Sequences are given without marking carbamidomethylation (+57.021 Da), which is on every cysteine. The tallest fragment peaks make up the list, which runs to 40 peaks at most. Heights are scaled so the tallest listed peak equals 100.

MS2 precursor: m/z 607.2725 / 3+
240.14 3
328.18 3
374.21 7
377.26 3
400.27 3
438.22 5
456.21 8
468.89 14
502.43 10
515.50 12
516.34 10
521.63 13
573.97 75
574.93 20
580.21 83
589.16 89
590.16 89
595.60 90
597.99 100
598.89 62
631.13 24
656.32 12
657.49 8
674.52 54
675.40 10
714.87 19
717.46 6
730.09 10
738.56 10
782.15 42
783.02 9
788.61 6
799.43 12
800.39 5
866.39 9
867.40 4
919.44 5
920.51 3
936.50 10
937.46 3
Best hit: QESQSNPLHYM(+15.99)DQAR
Confidence in the match: almost certain
PTMs: oxidation on M11; Theoretical neutral mass: 1818.7955 Da; Mass error: +0.1 ppm; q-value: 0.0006; Observed mass: 1818.796 Da; Residues whose order the peaks leave open: Q1-E2, P7-L8, Y10-D12, Q13-R15
Identified fragments: 240.14: b2-H2O; 328.18: b3-NH3; 374.21: y3; 400.27: y6++; 456.21: b4-NH3; 468.89: y7++; 502.43: b9-H2O++; 573.97: y9++; 631.13: y10++; 656.32: b6-H2O; 674.52: y11++; 714.87: b12-H2O++; 738.56: y12++; 782.15: y13++; 799.43: y6; 800.39: y6 13C; 866.39: b8-H2O; 867.40: b8-H2O 13C; 919.44: y7-NH3; 920.51: y7-NH3 13C; 936.50: y7; 937.46: y7 13C

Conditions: Source species: Arabidopsis thaliana. The peptides come from proteins digested with trypsin. The mass spectrometer used for acquisition was LTQ Orbitrap Velos. MS2 resolution: low (0.5 m/z tolerance).